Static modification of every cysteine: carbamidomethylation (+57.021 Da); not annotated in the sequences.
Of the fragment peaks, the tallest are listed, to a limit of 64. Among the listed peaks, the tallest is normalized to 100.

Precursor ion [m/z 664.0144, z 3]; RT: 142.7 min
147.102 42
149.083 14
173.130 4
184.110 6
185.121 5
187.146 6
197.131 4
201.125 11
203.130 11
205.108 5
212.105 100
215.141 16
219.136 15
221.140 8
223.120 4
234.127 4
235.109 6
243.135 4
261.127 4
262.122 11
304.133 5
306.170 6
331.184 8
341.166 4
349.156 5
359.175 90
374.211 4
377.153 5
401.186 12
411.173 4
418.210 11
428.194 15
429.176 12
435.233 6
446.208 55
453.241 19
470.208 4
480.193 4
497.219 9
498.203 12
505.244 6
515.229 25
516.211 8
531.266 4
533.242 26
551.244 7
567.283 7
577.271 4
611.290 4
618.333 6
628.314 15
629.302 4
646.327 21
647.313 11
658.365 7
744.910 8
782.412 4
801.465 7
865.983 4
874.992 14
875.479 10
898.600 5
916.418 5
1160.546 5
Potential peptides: {"TLEPYILPFMFYNDVK": "toss-up, 60%"}
Neutral mass: 1989.021 Da
Interpreted peaks:
147.102 42 unknown
149.083 14 unknown
173.130 4 unknown
184.110 6 unknown
185.121 5 unknown
187.146 6 a2
197.131 4 b2-H2O
201.125 11 unknown
203.130 11 unknown
205.108 5 unknown
212.105 100 unknown
215.141 16 b2
219.136 15 unknown
221.140 8 unknown
223.120 4 unknown
234.127 4 unknown
235.109 6 unknown
243.135 4 unknown
261.127 4 unknown
262.122 11 unknown
304.133 5 unknown
306.170 6 unknown
331.184 8 unknown
341.166 4 unknown
349.156 5 unknown
359.175 90 unknown
374.211 4 unknown
377.153 5 unknown
401.186 12 unknown
411.173 4 unknown
418.210 11 unknown
428.194 15 unknown
429.176 12 unknown
435.233 6 unknown
446.208 55 unknown
453.241 19 unknown
470.208 4 unknown
480.193 4 unknown
497.219 9 unknown
498.203 12 unknown
505.244 6 unknown
515.229 25 unknown
516.211 8 unknown
531.266 4 unknown
533.242 26 unknown
551.244 7 unknown
567.283 7 unknown
577.271 4 unknown
611.290 4 unknown
618.333 6 unknown
628.314 15 y10-H2O^2
629.302 4 unknown
646.327 21 unknown
647.313 11 unknown
658.365 7 unknown
744.910 8 unknown
782.412 4 unknown
801.465 7 unknown
865.983 4 unknown
874.992 14 unknown
875.479 10 unknown
898.600 5 unknown
916.418 5 y7
1160.546 5 y9

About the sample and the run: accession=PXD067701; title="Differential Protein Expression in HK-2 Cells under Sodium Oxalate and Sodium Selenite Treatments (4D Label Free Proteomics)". The analysed material came from Homo sapiens. Conditions of this sample: strain: HK-2; material: cells. For digestion, trypsin was used. Run on Q Exactive, fragmented with HCD.